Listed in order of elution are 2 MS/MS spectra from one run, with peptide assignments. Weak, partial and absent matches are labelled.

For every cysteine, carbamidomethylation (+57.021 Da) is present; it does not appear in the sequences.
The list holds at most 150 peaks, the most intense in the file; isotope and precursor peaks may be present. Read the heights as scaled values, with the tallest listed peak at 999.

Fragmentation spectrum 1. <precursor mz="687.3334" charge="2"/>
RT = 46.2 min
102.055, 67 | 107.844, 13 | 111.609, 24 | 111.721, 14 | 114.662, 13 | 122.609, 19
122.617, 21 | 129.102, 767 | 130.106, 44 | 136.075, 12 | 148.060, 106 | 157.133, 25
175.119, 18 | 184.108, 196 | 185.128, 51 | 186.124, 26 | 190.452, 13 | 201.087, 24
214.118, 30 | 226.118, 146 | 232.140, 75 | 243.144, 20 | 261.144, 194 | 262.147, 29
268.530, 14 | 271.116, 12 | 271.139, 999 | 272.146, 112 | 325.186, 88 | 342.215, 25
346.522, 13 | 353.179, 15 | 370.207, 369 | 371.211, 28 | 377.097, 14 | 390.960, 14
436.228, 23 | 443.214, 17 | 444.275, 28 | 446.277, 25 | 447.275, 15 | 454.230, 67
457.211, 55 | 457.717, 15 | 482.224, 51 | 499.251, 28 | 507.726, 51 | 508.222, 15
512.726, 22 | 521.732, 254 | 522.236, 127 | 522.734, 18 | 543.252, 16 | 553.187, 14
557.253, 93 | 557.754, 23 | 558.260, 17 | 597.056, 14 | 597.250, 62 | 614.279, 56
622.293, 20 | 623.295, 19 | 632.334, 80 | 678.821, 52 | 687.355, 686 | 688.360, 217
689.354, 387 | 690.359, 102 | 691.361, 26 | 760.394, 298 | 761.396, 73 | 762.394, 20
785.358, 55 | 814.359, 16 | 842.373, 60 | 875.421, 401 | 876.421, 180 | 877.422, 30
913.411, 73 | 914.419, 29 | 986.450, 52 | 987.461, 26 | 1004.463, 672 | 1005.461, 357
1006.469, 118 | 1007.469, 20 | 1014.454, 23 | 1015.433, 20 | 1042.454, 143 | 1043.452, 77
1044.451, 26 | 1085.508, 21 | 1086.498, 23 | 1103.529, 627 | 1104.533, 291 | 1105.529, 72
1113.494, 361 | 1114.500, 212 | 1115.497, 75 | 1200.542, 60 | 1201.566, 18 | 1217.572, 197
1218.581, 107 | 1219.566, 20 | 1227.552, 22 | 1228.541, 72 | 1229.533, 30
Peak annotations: nothing assigned
Interpretation: no peptide assigned

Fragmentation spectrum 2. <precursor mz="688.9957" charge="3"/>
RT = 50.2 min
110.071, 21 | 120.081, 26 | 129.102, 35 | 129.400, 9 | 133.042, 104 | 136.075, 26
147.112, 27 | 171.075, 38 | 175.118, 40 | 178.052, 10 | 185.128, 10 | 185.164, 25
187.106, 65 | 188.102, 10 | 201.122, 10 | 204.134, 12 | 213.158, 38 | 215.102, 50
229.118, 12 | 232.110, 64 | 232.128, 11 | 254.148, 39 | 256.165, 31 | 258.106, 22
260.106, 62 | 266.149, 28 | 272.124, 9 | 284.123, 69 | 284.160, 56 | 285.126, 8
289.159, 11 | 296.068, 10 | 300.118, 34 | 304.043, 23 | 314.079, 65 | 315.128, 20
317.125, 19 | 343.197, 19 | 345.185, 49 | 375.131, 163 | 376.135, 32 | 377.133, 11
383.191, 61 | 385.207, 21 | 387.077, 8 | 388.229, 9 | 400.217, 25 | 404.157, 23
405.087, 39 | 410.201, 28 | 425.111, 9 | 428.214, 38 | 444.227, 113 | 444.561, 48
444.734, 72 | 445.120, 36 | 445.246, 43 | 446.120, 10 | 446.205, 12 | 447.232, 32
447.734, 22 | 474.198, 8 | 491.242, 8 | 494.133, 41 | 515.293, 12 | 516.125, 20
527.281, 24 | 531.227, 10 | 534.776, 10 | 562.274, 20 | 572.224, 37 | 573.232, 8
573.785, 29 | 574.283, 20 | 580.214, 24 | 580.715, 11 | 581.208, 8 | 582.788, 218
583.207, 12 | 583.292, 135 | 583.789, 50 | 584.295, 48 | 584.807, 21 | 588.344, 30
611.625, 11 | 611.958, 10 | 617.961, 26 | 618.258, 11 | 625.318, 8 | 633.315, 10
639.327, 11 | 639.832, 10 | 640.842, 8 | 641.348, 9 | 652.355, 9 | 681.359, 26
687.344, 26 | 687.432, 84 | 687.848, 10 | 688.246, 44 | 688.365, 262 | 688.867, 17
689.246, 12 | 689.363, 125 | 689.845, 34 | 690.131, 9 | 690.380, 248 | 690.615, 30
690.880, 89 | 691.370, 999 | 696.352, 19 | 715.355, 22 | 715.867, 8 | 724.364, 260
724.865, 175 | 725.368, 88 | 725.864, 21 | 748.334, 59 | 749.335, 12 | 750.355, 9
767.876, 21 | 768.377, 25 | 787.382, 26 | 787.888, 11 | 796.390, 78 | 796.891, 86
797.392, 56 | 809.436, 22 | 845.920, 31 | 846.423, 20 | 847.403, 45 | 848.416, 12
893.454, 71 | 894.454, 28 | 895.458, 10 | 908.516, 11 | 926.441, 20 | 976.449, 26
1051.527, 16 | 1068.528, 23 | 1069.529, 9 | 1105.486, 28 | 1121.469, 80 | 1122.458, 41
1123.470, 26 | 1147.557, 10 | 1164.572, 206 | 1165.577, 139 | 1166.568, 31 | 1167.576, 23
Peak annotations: nothing assigned
Interpretation: unknown

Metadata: In terms of species, the sample is from Homo sapiens. Tracheal aspirate supernatants and plasma reduced with DTT, alkylated with iodoacetamide, trypsin digested; label-free nanoUPLC (NanoAcquity) MS/MS on Q Exactive Plus; Protein Prospector quantitation. Experimental condition: material: tracheal aspirate; clinical group: intubated premature infant with lung injury. Digestion enzyme: trypsin. Fragmentation = HCD.